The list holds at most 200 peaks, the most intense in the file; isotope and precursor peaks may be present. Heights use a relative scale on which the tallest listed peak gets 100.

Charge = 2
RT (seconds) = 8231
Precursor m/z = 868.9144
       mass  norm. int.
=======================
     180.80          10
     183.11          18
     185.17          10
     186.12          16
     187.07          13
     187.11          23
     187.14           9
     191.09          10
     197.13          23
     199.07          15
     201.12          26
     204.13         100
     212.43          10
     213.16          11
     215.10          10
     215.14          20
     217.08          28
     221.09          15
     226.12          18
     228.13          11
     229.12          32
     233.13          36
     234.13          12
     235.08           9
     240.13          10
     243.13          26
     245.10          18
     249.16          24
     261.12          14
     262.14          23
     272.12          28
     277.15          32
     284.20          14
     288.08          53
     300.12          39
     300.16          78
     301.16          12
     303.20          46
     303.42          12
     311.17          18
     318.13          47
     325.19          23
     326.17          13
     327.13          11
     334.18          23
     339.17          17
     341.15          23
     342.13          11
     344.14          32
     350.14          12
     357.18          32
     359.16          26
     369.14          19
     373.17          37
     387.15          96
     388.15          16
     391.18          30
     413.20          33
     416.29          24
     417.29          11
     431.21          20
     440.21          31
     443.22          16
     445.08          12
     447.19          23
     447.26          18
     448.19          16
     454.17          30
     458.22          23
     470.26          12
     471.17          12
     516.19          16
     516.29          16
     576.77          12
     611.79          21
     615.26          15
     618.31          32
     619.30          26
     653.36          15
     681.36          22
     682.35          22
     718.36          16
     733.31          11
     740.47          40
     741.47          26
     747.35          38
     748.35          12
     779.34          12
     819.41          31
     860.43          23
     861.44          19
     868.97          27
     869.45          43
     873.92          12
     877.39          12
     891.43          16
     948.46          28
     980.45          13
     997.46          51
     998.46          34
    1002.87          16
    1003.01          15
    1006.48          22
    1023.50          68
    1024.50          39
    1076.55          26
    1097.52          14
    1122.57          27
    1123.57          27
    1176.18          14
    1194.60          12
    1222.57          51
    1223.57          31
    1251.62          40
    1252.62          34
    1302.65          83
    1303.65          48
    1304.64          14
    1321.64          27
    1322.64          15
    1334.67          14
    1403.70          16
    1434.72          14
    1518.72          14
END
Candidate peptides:
- VGDDVEVYLENIEDK (0.99)
PTMs: none
Calculated monoisotopic mass: 1735.8152 Da
Mass error: -0.6 ppm
Bonds covered: 10 of 14
Protein match: 30S ribosomal protein S1 (rpsA, Q8KFN4)
Organism: Chlorobaculum tepidum
Order not fixed by the main ion series: V1-D3, N11-I12, D14-K15
Peak annotations:
| m/z | ion |
|---|---|
| 262.14 | y2+ |
| 391.18 | y3+ |
| 618.31 | y5+ |
| 747.35 | y6+ |
| 860.43 | y7+ |
| 1023.50 | y8+ |
| 1122.57 | y9+ |
| 1251.62 | y10+ |
| 272.12 | b3+ |
| 387.15 | b4+ |
| 615.26 | b6+ |
| 877.39 | b8+ |
| 373.17 | y3-H2O+ |
| 369.14 | b4-H2O+ |
| 359.16 | a4+ |
| 288.08 | int. GDD |
| 339.17 | int. LEN-H2O |
| 344.14 | int. DVE |
| 357.18 | int. LEN |
| 443.22 | int. DVEV |
| 470.26 | int. LENI |
| 388.15 | b4+ isotope |
| 748.35 | y6+ isotope |
| 861.44 | y7+ isotope |
| 1024.50 | y8+ isotope |
| 1123.57 | y9+ isotope |
| 1252.62 | y10+ isotope |

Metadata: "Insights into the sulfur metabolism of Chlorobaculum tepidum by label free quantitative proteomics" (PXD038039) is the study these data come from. organism=Chlorobaculum tepidum TLS. Recorded for this sample: material: whole cell lysate; time: 40 hours post incubation. For digestion, trypsin was used. Peptides were fragmented with HCD.